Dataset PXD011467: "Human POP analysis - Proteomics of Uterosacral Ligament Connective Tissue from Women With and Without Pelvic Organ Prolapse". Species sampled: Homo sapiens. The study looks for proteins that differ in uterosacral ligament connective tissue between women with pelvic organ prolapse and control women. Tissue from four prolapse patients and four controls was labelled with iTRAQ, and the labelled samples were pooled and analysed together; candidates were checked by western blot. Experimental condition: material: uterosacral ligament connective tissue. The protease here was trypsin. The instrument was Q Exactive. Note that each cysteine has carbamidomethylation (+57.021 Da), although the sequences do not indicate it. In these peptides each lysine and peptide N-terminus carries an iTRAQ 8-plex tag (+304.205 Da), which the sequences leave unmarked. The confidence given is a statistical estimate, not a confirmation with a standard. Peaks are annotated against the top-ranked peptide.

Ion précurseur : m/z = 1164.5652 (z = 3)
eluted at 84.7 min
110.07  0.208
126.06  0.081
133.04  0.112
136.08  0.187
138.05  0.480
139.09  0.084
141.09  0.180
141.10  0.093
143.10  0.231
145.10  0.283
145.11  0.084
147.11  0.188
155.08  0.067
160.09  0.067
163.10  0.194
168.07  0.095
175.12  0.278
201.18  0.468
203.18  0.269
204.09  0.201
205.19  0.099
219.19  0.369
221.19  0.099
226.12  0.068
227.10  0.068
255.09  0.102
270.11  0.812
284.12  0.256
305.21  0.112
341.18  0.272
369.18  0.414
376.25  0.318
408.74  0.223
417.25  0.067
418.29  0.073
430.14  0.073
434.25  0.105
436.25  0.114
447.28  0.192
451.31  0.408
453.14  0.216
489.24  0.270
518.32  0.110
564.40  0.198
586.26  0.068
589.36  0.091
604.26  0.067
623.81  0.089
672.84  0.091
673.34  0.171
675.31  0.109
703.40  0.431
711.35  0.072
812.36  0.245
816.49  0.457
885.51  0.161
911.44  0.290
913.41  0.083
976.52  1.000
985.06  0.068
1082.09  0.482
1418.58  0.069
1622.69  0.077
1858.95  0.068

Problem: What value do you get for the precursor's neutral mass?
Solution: 3490.674 Da, from (m/z − 1.00728) × 3.

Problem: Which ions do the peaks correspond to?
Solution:
ion	m/z
immonium H	110.07
immonium C(cam)	133.04
y1	175.12
int. PGD	270.11
int. PGDV	369.18
b1	376.25
int. CPGD	430.14
b2	447.28
y4	489.24
b3	518.32
y5-H2O	586.26
b4	589.36
y5	604.26
y6	675.31
b5	703.40
y7	812.36
b6	816.49
y8	913.41
b7	976.52
y13	1418.58
y15	1622.69

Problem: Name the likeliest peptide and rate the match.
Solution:
  AAAANLCPGDVILAIDGFGTESMTHADAQDR [99%]

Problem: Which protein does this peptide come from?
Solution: PDZ and LIM domain protein 3 (PDLIM3, Q53GG5), residues 38 to 68.

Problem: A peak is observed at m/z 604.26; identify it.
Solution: At m/z 604.26 the ion is y5, which denotes the last 5 residues (DAQDR), charge 1+.

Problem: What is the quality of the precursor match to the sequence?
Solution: The calculated value is m/z 1164.5661, and the resulting error is -0.7 ppm.